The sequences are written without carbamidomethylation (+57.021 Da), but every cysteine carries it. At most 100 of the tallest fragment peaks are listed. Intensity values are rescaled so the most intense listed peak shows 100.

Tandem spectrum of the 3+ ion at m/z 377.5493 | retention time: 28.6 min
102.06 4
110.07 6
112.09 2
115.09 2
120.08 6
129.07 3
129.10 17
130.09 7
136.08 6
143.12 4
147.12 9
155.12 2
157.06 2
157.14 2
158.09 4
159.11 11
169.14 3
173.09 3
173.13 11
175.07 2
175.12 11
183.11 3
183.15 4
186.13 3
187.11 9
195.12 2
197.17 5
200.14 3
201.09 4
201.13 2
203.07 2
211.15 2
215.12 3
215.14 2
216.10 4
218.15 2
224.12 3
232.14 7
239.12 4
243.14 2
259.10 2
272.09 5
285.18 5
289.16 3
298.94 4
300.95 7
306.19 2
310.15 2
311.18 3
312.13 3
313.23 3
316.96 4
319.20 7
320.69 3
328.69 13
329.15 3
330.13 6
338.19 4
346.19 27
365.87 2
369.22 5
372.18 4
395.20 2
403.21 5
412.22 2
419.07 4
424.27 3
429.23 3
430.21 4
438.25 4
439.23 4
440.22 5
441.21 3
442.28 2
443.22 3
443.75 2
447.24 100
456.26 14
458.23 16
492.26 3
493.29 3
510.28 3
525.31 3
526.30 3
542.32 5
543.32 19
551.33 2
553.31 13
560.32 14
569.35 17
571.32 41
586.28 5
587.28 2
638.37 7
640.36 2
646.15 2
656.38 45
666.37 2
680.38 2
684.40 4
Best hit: KAEELITNGR (0.99)
Modifications: none
Precursor error: +15.0 ppm
Matched intensity: 57%
Cleavages seen: 7 of 9
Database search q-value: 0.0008
Protein: Pseudouridine synthase (rluB, A0A1D2LJ05)
Protein positions: 18-27
Measured neutral mass: 1129.626 Da
Labelled peaks: 175.12: y_1+, 232.14: y_2+, 346.19: y_3+, 447.24: y_4+, 224.12: y_4++, 560.32: y_5+, 200.14: b_2+, 458.23: b_4+, 571.32: b_5+, 684.40: b_6+, 158.09: y_1-NH3+, 215.12: y_2-NH3+, 429.23: y_4-H2O+, 430.21: y_4-NH3+, 542.32: y_5-H2O+, 656.38: y_6-NH3+, 328.69: y_6-NH3++, 183.11: b_2-NH3+, 311.18: b_3-H2O+, 440.22: b_4-H2O+, 441.21: b_4-NH3+, 553.31: b_5-H2O+, 543.32: a_5+, 173.09: internal-AE-CO, 201.09: internal-AE, 216.10: internal-TN, 243.14: internal-EL, 259.10: internal-EE, 330.13: internal-AEE, 372.18: internal-EEL, 443.22: internal-AEEL, 102.06: imm E, 112.09: imm R-NH3

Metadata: Sample details: material: bacterial cells; medium: meat simulation medium; time: exponential growth phase. The protease used was trypsin. Run on Q Exactive HF-X, fragmented with HCD.